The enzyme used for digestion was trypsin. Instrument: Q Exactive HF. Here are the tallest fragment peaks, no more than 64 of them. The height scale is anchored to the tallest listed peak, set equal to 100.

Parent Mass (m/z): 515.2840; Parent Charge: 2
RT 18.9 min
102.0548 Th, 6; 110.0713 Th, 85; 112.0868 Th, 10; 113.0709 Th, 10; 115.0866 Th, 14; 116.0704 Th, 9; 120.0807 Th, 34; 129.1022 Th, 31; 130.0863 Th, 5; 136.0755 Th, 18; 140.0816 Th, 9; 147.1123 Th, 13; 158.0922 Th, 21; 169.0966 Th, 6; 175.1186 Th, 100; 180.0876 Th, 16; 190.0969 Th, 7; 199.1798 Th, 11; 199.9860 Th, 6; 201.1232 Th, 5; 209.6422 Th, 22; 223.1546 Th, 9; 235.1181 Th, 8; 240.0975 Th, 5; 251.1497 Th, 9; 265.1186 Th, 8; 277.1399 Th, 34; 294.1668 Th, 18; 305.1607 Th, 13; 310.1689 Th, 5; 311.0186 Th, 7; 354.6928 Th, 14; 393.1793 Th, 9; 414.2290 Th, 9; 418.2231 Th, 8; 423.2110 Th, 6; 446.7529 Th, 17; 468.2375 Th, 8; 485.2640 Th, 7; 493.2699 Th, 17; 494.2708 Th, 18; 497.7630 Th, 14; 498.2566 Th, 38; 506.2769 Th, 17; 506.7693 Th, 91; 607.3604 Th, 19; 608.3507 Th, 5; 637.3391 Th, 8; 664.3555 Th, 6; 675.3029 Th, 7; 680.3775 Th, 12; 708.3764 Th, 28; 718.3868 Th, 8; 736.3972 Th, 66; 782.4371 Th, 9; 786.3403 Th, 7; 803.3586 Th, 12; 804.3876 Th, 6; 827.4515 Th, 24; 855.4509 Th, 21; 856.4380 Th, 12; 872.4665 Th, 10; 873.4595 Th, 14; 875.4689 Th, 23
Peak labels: 175.1186 [y1] | 494.2708 [y4] | 607.3604 [y5] | 736.3972 [y6] | 446.7529 [y7 2+] | 294.1668 [b2] | 423.2110 [b3] | 637.3391 [b5] | 708.3764 [b6] | 354.6928 [b6 2+] | 855.4509 [b7] | 158.0922 [y1-NH3] | 305.1607 [y2-NH3] | 718.3868 [y6-H2O] | 875.4689 [y7-NH3] | 277.1399 [b2-NH3] | 310.1689 [b5-H2O 2+] | 827.4515 [a7] | 506.2769 [p-H2O 2+] | 506.7693 [p-NH3 2+] | 102.0548 [imm. E] | 110.0713 [imm. H] | 112.0868 [imm. R-NH3] | 120.0807 [imm. F]
Best hit: HREITAFR
Match confidence: almost certain
Runners-up: none found
Mods: none; Formula: C45H72N16O12; Precursor error: +1.8 ppm; Explained intensity: 61%; Bonds covered: 7 of 7; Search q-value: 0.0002; Neutral mass: 1028.553 Da